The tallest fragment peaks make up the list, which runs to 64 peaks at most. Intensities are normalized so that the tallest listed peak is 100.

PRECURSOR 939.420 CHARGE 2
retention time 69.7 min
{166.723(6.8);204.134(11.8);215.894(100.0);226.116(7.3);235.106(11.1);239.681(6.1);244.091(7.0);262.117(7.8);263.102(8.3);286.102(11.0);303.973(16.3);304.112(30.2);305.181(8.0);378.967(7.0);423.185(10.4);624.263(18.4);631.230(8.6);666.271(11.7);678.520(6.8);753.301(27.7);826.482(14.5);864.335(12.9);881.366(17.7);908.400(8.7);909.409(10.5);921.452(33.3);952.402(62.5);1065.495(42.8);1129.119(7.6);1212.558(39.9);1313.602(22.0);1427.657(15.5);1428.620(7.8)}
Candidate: no confident match
Neutral mass: 1876.825 Da

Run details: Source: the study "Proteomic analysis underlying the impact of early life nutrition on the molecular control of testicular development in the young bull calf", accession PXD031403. The sample was taken from Bos taurus. Recorded for this sample: material: testes parenchyma. Digest: trypsin. These are HCD spectra acquired on Q Exactive.